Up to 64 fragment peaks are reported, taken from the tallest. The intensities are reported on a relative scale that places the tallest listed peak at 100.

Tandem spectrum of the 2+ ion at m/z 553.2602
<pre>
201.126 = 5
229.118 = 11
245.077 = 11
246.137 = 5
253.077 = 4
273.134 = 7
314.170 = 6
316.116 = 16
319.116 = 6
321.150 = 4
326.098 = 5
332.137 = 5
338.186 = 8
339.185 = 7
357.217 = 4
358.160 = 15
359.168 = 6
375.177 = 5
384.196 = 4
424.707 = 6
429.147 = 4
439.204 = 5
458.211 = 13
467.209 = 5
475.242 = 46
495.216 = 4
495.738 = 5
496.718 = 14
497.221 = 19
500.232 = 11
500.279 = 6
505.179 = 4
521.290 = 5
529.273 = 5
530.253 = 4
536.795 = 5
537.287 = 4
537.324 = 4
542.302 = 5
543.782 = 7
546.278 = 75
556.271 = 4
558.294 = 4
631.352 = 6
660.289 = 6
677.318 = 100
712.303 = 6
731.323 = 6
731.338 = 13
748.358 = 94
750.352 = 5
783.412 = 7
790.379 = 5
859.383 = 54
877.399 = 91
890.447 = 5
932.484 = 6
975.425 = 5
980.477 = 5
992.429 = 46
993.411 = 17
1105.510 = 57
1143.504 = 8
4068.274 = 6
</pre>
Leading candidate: IDEAMAHYR
Estimated confidence: 0.99
Elemental formula: C47H72N14O15S; Calculated mass: 1104.5022 Da; Bonds covered: 7 of 8; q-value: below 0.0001; Taxon: Caulobacter vibrioides; Measured neutral mass: 1104.506 Da
Fragment annotation: 338.186 is y2, 475.242 is y3, 546.278 is y4, 677.318 is y5, 748.358 is y6, 877.399 is y7, 439.204 is y7++, 992.429 is y8, 496.718 is y8++, 229.118 is b2, 358.160 is b3, 458.211 is y3-NH3, 660.289 is y5-NH3, 731.323 is y6-NH3, 859.383 is y7-H2O, 201.126 is a2, 1105.510 is precursor, 245.077 is internal DE, 316.116 is internal DEA

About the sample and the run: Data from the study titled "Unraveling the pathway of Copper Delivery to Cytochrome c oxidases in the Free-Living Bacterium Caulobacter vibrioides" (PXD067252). Species: Caulobacter vibrioides NA1000. Recorded for this sample: strain: NA1000; material: whole cells. Digestion enzyme: trypsin. Mass spectrometer: timsTOF Pro.